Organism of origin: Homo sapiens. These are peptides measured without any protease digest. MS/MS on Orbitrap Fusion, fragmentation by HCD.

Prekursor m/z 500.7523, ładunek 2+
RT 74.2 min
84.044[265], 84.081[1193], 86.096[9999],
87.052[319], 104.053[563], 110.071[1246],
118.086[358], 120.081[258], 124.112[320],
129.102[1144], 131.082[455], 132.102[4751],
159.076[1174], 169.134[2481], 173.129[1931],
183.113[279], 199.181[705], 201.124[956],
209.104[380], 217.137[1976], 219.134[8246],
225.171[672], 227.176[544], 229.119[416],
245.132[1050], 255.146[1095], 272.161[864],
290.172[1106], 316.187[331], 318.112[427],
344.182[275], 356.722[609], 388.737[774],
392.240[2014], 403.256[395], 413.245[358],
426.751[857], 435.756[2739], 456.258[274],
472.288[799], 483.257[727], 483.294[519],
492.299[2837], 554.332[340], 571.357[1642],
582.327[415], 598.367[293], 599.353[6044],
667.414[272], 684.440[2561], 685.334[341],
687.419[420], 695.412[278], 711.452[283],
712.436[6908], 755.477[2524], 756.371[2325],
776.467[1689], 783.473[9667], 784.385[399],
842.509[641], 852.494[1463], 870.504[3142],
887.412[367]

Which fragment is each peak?
y1 = 118.086; y2 = 255.146; y6 = 685.334; y7 = 756.371; y8 = 887.412; b2 = 245.132; a2 = 217.137; imm. L/I = 86.096; imm. M = 104.053; imm. H = 110.071

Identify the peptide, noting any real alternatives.
- LMADMLAHV [0.99]